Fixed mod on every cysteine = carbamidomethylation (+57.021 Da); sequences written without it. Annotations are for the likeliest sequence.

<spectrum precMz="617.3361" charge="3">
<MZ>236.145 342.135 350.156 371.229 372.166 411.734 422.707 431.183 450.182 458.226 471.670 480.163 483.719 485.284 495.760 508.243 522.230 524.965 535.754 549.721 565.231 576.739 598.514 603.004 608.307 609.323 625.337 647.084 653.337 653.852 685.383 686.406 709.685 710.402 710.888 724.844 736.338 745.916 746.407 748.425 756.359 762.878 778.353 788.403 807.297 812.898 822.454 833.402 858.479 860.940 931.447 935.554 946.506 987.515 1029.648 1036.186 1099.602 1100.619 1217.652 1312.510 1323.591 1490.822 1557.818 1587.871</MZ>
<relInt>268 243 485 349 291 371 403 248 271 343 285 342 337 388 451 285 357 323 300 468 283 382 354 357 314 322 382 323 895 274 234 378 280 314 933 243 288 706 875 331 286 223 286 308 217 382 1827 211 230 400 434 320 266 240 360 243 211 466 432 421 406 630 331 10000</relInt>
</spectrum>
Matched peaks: {"y(4)": 485.284, "y(7)": 822.454, "y(7) 2+": 411.734, "y(8)": 935.554, "y(11) 2+": 653.852, "y(12) 2+": 710.402, "y(13)": 1490.822, "y(13) 2+": 745.916, "y(14)": 1587.871, "y(10)-H2O": 1217.652, "y(10)-H2O 2+": 609.323, "int(AHY)": 372.166, "int(PALAHY)": 653.337}
Peptide call: YVPALAHYIHSLNPVR
Match confidence: very likely
Alternative assignments: none close
Modified residues: none; Precursor error: -7.2 ppm; Matched intensity: 49%; Backbone bonds with an ion: 7 of 15; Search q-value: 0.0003; From protein: Probable serine carboxypeptidase CPVL (Cpvl, Q9D3S9); Organism: Mus musculus; Observed mass: 1848.986 Da

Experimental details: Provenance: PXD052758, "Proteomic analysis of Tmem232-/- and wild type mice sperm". Taxonomy: Mus musculus. Conditions of this sample: material: sperm from caudal epididymis; time: 8 weeks old; multiplexed genotypes: Tmem232 knockout and wild type. Enzymatic digestion was performed using trypsin. Acquisition was done on timsTOF Pro. Multiply charged fragments may be listed at their singly charged m/z, since the data were charge-deconvoluted.